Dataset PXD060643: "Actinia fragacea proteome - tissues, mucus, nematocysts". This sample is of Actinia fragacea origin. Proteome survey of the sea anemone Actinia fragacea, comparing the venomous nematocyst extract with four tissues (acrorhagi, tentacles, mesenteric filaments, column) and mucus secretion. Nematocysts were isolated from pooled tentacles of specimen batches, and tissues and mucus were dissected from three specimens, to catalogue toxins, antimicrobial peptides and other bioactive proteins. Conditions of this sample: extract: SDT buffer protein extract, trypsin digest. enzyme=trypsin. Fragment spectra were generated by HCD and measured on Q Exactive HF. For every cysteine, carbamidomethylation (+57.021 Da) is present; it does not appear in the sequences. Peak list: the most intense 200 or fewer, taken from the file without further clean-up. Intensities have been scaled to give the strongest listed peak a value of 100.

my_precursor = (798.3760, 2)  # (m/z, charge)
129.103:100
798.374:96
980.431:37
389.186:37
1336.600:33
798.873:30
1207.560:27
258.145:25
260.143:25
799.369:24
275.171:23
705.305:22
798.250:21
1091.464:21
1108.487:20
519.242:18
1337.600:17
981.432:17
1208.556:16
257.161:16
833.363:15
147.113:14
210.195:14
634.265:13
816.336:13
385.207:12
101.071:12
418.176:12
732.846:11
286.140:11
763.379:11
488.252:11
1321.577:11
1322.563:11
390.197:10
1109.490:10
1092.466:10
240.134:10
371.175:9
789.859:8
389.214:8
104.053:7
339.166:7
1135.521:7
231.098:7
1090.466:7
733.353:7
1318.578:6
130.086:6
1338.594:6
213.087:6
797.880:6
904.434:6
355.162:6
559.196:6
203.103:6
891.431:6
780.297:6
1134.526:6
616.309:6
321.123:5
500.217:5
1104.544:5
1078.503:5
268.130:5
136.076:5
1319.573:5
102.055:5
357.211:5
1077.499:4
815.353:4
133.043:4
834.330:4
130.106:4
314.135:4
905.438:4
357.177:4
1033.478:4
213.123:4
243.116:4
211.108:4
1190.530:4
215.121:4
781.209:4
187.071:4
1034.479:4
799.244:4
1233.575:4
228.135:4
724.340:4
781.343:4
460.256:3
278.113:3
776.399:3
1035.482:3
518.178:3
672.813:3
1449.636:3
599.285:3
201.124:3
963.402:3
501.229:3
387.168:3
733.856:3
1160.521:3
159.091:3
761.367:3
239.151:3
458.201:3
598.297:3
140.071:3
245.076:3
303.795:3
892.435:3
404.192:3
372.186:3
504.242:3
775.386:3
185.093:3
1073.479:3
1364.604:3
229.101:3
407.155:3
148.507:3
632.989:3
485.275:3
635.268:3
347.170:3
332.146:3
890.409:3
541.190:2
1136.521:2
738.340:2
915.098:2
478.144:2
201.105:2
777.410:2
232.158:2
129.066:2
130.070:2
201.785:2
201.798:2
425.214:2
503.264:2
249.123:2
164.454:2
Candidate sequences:
1. MKEVQFQADEDQK 99%
Theoretical neutral mass: 1594.7297 Da | Error: +4.8 ppm | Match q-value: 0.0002 | Observed mass: 1594.737 Da | Residues the ladder does not order: none
Assignments: 147.113 y1, 275.171 y2, 390.197 y3, 519.242 y4, 634.265 y5, 705.305 y6, 833.363 y7, 980.431 y8, 1108.487 y9, 1207.560 y10, 1336.600 y11, 732.846 y12++, 260.143 b2, 389.186 b3, 488.252 b4, 616.309 b5, 763.379 b6, 891.431 b7, 1077.499 b9, 1321.577 b11, 1449.636 b12, 129.103 y1-H2O, 130.086 y1-NH3, 257.161 y2-H2O, 258.145 y2-NH3, 372.186 y3-H2O, 501.229 y4-H2O, 815.353 y7-H2O, 816.336 y7-NH3, 963.402 y8-NH3, 1090.466 y9-H2O, 1091.464 y9-NH3, 1190.530 y10-NH3, 1318.578 y11-H2O, 724.340 y12-NH3++, 243.116 b2-NH3, 371.175 b3-H2O, 598.297 b5-H2O, 599.285 b5-NH3, 460.256 a4, 789.859 p-NH3++, 798.374 p++, 187.071 int. AD, 228.135 int. VQ, 245.076 int. DE, 339.166 int. EVQ-H2O, 347.170 int. FQA, 357.177 int. EVQ, 357.211 int. KEV, 404.192 int. QFQ, 485.275 int. KEVQ, 503.264 int. VQFQ, 504.242 int. EVQF, 101.071 imm Q, 102.055 imm E, 104.053 imm M, 130.106 y1-H2O 13C, 635.268 y5 13C, 733.353 y12++ 13C, 733.856 y12++ 13C2, 798.873 p++ 13C, 799.369 p++ 13C2, 892.435 b7 13C, 981.432 y8 13C, 1078.503 b9 13C, 1092.466 y9-NH3 13C, 1109.490 y9 13C, 1208.556 y10 13C, 1319.573 y11-H2O 13C, 1337.600 y11 13C, 1338.594 y11 13C2